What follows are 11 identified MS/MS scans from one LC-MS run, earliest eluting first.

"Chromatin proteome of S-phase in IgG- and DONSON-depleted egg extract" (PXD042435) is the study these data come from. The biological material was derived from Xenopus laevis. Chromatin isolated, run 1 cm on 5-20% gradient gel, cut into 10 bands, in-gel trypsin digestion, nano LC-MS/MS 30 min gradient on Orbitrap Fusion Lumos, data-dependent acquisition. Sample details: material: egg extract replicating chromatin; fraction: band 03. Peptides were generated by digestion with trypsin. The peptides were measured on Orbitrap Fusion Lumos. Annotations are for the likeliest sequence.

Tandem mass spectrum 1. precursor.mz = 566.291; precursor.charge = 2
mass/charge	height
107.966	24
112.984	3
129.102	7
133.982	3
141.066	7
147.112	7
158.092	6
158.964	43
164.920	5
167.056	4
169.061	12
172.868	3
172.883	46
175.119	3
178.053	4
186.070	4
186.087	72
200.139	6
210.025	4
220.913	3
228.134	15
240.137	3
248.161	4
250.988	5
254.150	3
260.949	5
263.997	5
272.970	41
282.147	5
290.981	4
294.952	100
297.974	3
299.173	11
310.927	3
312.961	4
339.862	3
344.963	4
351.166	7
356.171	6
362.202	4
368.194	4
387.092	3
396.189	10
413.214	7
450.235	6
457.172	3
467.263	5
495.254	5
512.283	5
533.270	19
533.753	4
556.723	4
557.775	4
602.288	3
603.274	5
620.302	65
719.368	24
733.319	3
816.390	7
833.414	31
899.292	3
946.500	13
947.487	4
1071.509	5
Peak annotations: 129.102 = y1-H2O | 147.112 = y1 | 158.092 = a2 | 169.061 = b2-NH3 | 186.087 = b2 | 200.139 = NL-CO internal | 228.134 = NL internal | 248.161 = y2 | 282.147 = b3-NH3 | 299.173 = b3 | 362.202 = y3 | 396.189 = b4-NH3 | 413.214 = b4 | 495.254 = b5-NH3 | 512.283 = b5 | 533.270 = y5 | 557.775 = parent-NH3++ | 602.288 = y6-H2O | 603.274 = y6-NH3 | 620.302 = y6 | 719.368 = y7 | 816.390 = y8-NH3 | 833.414 = y8 | 946.500 = y9
Sequence: ANLNVSGNNTK (prob. 0.99)
Chemical formula: C45H78N16O18 | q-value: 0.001 | Order not shown by the fragments: A1-N2, G7-N8

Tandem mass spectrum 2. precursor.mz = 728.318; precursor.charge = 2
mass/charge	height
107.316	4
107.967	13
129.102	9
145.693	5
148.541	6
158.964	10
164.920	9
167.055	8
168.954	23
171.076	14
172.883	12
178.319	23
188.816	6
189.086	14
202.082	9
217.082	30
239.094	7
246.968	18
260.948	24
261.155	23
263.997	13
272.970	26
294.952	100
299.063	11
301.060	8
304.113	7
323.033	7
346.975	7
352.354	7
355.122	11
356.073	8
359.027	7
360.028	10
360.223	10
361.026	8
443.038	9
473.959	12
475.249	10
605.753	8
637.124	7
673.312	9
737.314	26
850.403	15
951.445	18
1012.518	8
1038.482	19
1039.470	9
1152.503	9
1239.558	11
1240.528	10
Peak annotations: 129.102 = y1-H2O | 189.086 = a2 | 217.082 = b2 | 261.155 = y2 | 304.113 = b3 | 360.223 = y3 | 475.249 = y4 | 673.312 = y6-CH4SO | 737.314 = y6 | 850.403 = y7 | 951.445 = y8 | 1038.482 = y9 | 1239.558 = y11
Sequence: TDSNSTIDM[Oxidation]DVNK (prob. 0.99)
Chemical formula: C56H94N16O27S | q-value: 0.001 | Order not shown by the fragments: T1-D2, D8-M9, N12-K13

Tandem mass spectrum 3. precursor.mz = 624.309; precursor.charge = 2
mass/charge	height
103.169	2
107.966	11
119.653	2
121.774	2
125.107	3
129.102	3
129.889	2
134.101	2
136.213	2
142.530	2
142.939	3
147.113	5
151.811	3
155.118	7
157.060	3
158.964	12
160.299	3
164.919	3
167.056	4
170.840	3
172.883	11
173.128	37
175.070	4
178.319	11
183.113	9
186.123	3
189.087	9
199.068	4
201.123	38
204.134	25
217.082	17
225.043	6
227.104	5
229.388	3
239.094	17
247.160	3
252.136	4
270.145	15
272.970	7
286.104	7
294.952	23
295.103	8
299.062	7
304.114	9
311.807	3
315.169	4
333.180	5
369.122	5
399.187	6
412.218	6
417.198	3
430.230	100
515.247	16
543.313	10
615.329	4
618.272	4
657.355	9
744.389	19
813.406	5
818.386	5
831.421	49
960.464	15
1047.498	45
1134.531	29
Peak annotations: 129.102 = y1-H2O | 147.113 = y1 | 157.060 = SS-H2O internal | 173.128 = a2 | 175.070 = SS internal | 183.113 = b2-H2O | 186.123 = y2-H2O | 189.087 = SE-CO internal | 201.123 = b2 | 204.134 = y2 | 217.082 = SE internal | 227.104 = PE internal | 270.145 = b3-H2O | 286.104 = SSE-H2O internal | 304.114 = SSE internal | 315.169 = y3-H2O | 333.180 = y3 | 399.187 = b4-H2O | 412.218 = y4-H2O | 417.198 = b4 | 430.230 = y4 | 515.247 = y10-H2O++ | 543.313 = y5 | 657.355 = y6 | 744.389 = y7 | 813.406 = y8-H2O | 818.386 = b8 | 831.421 = y8 | 960.464 = y9 | 1047.498 = y10 | 1134.531 = y11
Sequence: LSSESSNLPEGK (prob. 0.99)
Chemical formula: C51H86N14O22 | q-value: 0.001 | Order not shown by the fragments: none

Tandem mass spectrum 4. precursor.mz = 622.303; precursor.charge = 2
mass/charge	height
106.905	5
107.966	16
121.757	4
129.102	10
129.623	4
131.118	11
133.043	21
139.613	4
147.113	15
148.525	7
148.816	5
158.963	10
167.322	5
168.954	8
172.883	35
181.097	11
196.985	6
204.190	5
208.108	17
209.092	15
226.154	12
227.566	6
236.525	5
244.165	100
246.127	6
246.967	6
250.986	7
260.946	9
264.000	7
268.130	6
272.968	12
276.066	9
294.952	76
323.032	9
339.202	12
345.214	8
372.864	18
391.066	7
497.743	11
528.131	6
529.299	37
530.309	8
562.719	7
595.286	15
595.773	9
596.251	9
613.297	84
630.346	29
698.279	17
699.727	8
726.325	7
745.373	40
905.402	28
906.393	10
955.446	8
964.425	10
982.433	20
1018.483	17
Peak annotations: 129.102 = y1-H2O | 133.043 = immonium C(cam) | 147.113 = y1 | 208.108 = b2-H2O | 209.092 = b2-NH3 | 226.154 = y2-H2O | 244.165 = y2 | 276.066 = C[Carbamidomethyl]D internal | 339.202 = b3 | 345.214 = y3 | 529.299 = y5 | 596.251 = b5-H2O | 613.297 = parent-H2O++ | 630.346 = y6 | 698.279 = b6-NH3 | 745.373 = y7 | 905.402 = y8 | 982.433 = b9-H2O | 1018.483 = y9
Sequence: QPLC[Carbamidomethyl]DTPSTPK (prob. 0.99)
Chemical formula: C52H86N14O19S | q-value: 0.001 | Order not shown by the fragments: Q1-P2, P7-S8

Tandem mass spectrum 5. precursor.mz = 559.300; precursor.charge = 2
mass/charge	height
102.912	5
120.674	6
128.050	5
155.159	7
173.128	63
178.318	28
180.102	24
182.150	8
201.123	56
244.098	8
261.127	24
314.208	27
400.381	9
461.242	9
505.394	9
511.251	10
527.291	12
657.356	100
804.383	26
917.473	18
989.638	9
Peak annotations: 173.128 = a2 | 201.123 = b2 | 261.127 = LM[Oxidation] internal | 314.208 = b3 | 461.242 = b4 | 511.251 = PENAV internal | 657.356 = y6 | 804.383 = y7 | 917.473 = y8
Sequence: SLLM[Oxidation]PENAVK (prob. 0.90)
Chemical formula: C48H84N12O16S | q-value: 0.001 | Source protein: Replication timing regulatory factor 1 S homeolog (rif1.S, I6N3H5) | Order not shown by the fragments: S1-L2, P5-K10

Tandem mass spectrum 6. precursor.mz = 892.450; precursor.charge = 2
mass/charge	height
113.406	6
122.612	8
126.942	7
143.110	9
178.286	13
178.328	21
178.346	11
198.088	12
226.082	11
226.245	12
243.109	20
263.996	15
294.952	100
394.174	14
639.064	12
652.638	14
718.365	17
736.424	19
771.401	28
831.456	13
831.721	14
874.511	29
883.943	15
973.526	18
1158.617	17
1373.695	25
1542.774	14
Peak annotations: 226.082 = b2-NH3 | 243.109 = b2 | 394.174 = b4-NH3 | 718.365 = y6 | 771.401 = y15++ | 831.456 = y7 | 883.943 = parent-NH3++ | 973.526 = y9 | 1158.617 = y11 | 1373.695 = y13
Sequence: QNPASQNAAALLQDSQK (prob. 0.90)
Chemical formula: C73H122N24O28 | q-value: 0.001 | Order not shown by the fragments: Q1-N2, P3-A4, S5-Q6, N7-A8, L12-K17

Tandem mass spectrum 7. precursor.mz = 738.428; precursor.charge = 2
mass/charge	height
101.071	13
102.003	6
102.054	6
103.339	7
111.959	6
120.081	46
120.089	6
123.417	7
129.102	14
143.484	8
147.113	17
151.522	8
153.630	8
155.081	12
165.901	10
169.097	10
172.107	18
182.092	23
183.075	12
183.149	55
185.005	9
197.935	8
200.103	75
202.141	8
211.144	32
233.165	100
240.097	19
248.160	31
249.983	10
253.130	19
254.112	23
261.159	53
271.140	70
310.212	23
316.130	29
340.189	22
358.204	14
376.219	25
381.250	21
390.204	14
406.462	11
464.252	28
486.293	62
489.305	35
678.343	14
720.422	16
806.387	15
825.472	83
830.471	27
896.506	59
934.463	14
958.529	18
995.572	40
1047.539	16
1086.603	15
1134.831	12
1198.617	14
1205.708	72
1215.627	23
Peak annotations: 101.071 = a1 | 102.054 = immonium E | 129.102 = y1-H2O | 147.113 = y1 | 169.097 = AP internal | 172.107 = a2 | 182.092 = b2-H2O | 183.075 = b2-NH3 | 183.149 = PI-CO internal | 200.103 = b2 | 211.144 = PI internal | 253.130 = b3-H2O | 254.112 = b3-NH3 | 271.140 = b3 | 310.212 = PIV internal | 340.189 = PIE internal | 381.250 = APIV internal | 464.252 = b5-NH3 | 486.293 = y4 | 825.472 = y7 | 896.506 = y8 | 995.572 = y9 | 1205.708 = y11
Sequence: QAAPIVAPIEPEIK (prob. 0.99)
Chemical formula: C68H114N16O20 | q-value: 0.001 | Order not shown by the fragments: Q1-A2, P4-I5, P8-E10, P11-I13

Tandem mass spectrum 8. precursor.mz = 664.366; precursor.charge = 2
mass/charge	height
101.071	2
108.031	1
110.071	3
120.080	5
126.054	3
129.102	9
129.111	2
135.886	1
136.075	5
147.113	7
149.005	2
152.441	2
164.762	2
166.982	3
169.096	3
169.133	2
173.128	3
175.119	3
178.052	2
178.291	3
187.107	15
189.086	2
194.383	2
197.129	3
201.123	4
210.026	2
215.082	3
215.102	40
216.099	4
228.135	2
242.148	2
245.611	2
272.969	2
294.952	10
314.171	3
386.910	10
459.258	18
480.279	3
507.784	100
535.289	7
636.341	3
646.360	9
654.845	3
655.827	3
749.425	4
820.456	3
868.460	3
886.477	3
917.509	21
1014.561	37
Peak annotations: 120.080 = immonium F | 129.102 = y1-H2O | 147.113 = y1 | 169.096 = PA internal | 169.133 = VP-CO internal | 187.107 = a2 | 197.129 = VP internal | 215.102 = b2 | 314.171 = b3 | 459.258 = y9++ | 480.279 = PPALT internal | 507.784 = y10++ | 535.289 = y5 | 636.341 = y6 | 749.425 = y7 | 820.456 = y8 | 917.509 = y9 | 1014.561 = y10
Sequence: DVVPPALTPSGFK (prob. 0.99)
Chemical formula: C62H98N14O18 | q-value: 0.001 | Source protein: Nuclear pore complex protein Nup153 (ranbp2.L, A0A8J1MB46) | Order not shown by the fragments: D1-V2, P9-F12

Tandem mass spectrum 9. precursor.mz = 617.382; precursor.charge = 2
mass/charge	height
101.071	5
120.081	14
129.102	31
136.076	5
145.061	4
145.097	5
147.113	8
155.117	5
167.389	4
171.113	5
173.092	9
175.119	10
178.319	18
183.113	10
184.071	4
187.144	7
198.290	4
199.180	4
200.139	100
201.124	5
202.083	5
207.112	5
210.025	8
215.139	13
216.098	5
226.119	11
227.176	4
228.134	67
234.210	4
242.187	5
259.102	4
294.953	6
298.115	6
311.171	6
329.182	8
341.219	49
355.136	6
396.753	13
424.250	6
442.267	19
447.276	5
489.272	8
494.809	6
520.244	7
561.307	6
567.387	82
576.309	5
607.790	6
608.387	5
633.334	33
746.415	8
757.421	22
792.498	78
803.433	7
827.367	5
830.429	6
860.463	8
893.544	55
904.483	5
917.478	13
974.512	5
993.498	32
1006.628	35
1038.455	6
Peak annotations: 101.071 = immonium Q | 129.102 = y1-H2O | 147.113 = y1 | 187.144 = LT-CO internal | 199.180 = LL-CO internal | 200.139 = a2 | 215.139 = LT internal | 226.119 = PQ internal | 227.176 = LL internal | 228.134 = b2 | 242.187 = y2-H2O | 341.219 = b3 | 396.753 = y7++ | 442.267 = b4 | 447.276 = y8++ | 494.809 = y9-H2O++ | 567.387 = y5 | 746.415 = b7-H2O | 792.498 = y7 | 893.544 = y8 | 1006.628 = y9
Sequence: NLLTPQPPLLK (prob. 0.98)
Chemical formula: C58H100N14O15 | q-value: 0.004 | Order not shown by the fragments: N1-L2, P5-Q6, P7-L10

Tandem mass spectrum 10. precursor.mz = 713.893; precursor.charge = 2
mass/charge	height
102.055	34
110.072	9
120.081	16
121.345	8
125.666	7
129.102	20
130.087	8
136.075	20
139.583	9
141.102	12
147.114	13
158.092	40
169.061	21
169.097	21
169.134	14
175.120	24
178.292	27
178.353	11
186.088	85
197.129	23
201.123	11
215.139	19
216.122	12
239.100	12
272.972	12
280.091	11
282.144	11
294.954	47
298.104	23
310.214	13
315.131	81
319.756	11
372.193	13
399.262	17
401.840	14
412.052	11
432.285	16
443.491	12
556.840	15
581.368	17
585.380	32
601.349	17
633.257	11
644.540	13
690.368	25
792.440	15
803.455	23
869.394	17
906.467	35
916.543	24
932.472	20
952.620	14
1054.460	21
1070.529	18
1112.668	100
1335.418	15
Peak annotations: 102.055 = immonium E | 129.102 = y1-H2O | 130.087 = y1-NH3 | 147.114 = y1 | 158.092 = a2 | 169.061 = b2-NH3 | 169.134 = PV-CO internal | 186.088 = b2 | 197.129 = PV internal | 201.123 = y2-NH3 | 215.139 = TL internal | 298.104 = b3-NH3 | 310.214 = PVL internal | 315.131 = b3 | 432.285 = y4 | 556.840 = y10++ | 690.368 = y6 | 803.455 = y7 | 916.543 = y8 | 1112.668 = y10
Sequence: NAEPVLLEETLAK (prob. 0.99)
Chemical formula: C63H107N15O22 | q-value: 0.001 | Order not shown by the fragments: N1-A2, P4-V5, T10-A12

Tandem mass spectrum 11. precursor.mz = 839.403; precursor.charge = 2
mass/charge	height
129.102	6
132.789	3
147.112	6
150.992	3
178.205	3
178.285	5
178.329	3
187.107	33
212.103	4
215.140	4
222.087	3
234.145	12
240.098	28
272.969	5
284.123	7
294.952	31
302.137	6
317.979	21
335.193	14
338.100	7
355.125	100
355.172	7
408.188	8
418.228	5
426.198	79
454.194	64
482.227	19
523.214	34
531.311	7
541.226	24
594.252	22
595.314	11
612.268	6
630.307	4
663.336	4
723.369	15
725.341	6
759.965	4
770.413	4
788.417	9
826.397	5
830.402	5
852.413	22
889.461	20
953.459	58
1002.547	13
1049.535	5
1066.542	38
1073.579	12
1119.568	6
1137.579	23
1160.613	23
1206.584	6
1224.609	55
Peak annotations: 129.102 = y1-H2O | 147.112 = y1 | 187.107 = VS internal | 212.103 = a2 | 215.140 = LT internal | 222.087 = b2-H2O | 234.145 = y2 | 240.098 = b2 | 284.123 = DVS-H2O internal | 302.137 = DVS internal | 335.193 = y3 | 338.100 = b3-NH3 | 355.125 = b3 | 418.228 = y4-CH4SO | 426.198 = a4 | 454.194 = b4 | 482.227 = y4 | 523.214 = b5-H2O | 531.311 = y5-CH4SO | 541.226 = b5 | 594.252 = b6-H2O | 595.314 = y5 | 612.268 = b6 | 723.369 = y6 | 725.341 = b7 | 788.417 = y7-CH4SO | 826.397 = b8 | 830.402 = parent-H2O++ | 852.413 = y7 | 889.461 = y8-CH4SO | 953.459 = y8 | 1002.547 = y9-CH4SO | 1066.542 = y9 | 1073.579 = y10-CH4SO | 1119.568 = y10-H2O | 1137.579 = y10 | 1160.613 = y11-CH4SO | 1224.609 = y11
Sequence: [Gln->pyro-Glu]-QQDVSALTEQLM[Oxidation]TSK (prob. 0.99)
Chemical formula: C69H116N18O28S | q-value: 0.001 | Source protein: Replication timing regulatory factor 1 S homeolog (rif1.S, I6N3H5) | Order not shown by the fragments: Q1-Q2